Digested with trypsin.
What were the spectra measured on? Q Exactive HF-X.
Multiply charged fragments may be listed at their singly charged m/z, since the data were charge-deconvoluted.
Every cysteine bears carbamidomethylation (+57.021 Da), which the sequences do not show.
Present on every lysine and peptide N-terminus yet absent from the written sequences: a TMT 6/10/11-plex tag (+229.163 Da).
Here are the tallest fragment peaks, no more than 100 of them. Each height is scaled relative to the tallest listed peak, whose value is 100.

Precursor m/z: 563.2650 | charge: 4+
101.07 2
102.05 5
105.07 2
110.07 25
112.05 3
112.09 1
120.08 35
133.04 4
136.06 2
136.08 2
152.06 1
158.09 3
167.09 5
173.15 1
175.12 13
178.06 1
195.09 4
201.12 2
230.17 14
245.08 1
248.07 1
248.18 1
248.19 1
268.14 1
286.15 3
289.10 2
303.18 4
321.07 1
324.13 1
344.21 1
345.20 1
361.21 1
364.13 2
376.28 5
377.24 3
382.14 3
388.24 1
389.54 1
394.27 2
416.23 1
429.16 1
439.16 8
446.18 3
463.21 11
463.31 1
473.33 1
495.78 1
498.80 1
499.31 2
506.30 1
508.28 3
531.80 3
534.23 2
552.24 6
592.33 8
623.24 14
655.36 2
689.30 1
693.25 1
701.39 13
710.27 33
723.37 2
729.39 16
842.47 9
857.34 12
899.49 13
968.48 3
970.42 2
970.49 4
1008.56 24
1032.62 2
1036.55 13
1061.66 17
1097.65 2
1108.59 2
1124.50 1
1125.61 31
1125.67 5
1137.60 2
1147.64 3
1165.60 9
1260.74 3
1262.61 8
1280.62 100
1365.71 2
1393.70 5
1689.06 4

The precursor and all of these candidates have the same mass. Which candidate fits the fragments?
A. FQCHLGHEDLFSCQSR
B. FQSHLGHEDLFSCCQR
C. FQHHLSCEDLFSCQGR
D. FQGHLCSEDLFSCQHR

The answer is B, FQSHLGHEDLFSCCQR. b and y ion matches: 2 for A, 16 for B, 2 for C and 2 for D.

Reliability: 99%
Peaks accounted for: 175.12 y(1) +R, 303.18 y(2) +Q, 463.21 y(3) +C, 623.24 y(4) +C, 710.27 y(5) +S, 857.34 y(6) +F, 970.42 y(7) +L, 377.24 b(1) +F, 592.33 b(3) +QS, 729.39 b(4) +H, 842.47 b(5) +L, 899.49 b(6) +G, 1036.55 b(7) +H, 1165.60 b(8) +E, 1280.62 b(9) +D, 1393.70 b(10) +L, 158.09 y(1)-NH3, 286.15 y(2)-NH3, 446.18 y(3)-NH3, 693.25 y(5)-NH3, 534.23 y(8)-H2O++, 1262.61 b(9)-H2O, 701.39 a(4), 1008.56 a(7), 1137.60 a(8), 1365.71 a(10), 167.09 internal-GH-CO, 195.09 internal-GH, 245.08 internal-ED, 248.07 internal-SC, 289.10 internal-CQ, 321.07 internal-CC, 324.13 internal-GHE, 364.13 internal-HED-H2O, 382.14 internal-HED, 439.16 internal-GHED, 101.07 immonium Q, 102.05 immonium E, 110.07 immonium H, 112.09 immonium R-NH3, 120.08 immonium F, 133.04 immonium C(cam), 230.17 whole tag